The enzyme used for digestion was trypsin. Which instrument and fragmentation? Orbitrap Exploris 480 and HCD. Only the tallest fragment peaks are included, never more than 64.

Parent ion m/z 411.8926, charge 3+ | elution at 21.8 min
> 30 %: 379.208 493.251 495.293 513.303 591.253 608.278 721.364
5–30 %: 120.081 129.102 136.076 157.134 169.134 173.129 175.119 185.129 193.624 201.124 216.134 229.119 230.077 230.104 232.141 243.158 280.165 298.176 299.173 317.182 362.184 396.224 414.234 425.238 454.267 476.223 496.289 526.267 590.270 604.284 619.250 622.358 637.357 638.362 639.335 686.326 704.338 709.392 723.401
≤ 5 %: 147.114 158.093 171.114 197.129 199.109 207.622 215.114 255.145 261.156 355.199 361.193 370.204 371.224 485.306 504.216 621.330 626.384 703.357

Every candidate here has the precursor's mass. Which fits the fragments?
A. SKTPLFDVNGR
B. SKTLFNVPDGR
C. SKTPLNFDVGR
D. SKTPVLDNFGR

D - SKTPVLDNFGR.

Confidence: confident
Peak labels: 175.119 y(1) | 232.141 y(2) | 379.208 y(3) | 493.251 y(4) | 608.278 y(5) | 721.364 y(6) | 216.134 b(2) | 317.182 b(3) | 414.234 b(4) | 207.622 b(4)^2 | 513.303 b(5) | 626.384 b(6) | 158.093 y(1)-17 | 215.114 y(2)-17 | 362.184 y(3)-17 | 476.223 y(4)-17 | 590.270 y(5)-18 | 591.253 y(5)-17 | 703.357 y(6)-18 | 704.338 y(6)-17 | 199.109 b(2)-17 | 299.173 b(3)-18 | 396.224 b(4)-18 | 495.293 b(5)-18 | 723.401 b(7)-18 | 485.306 a(5) | 169.134 internal-PV-28 | 197.129 internal-PV | 201.124 internal-LD-28 | 229.119 internal-LD | 230.077 internal-DN | 280.165 internal-TPV-18 | 298.176 internal-TPV | 425.238 internal-PVLD | 120.081 immonium F